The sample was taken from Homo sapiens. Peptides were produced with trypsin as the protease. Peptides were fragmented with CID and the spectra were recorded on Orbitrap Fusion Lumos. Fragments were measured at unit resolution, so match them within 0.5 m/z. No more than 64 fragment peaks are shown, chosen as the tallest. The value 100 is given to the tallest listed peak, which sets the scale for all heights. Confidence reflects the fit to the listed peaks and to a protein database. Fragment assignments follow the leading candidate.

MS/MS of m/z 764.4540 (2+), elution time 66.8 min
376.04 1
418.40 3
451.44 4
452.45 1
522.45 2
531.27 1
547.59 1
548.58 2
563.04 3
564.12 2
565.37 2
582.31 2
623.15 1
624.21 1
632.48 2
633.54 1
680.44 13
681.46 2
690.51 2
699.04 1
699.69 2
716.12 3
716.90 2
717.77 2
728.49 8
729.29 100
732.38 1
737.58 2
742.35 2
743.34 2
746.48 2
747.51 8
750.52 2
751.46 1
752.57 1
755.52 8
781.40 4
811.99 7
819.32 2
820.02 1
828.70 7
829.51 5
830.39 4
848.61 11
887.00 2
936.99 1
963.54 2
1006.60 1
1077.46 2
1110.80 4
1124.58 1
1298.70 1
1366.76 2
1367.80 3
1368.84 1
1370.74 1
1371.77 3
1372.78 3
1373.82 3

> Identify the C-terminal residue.
The residue is lysine (K).

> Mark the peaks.
b(3) at 680.44 | y(5) at 848.61 | y(4) at 747.51 | precursor-H2O++ at 755.52 | b(4) at 781.40 | y(1) at 451.44 | y(7) at 1110.80 | b(1) at 418.40 | y(3)-H2O at 632.48 | b(3) isotope at 681.46 | y(1) isotope at 452.45

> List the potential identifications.
* [+304.2071]-LFDTPQAK[+304.2071] | 99%

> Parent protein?
TLC domain-containing protein 3A (TLCD3A, Q8TBR7), residues 247 to 254.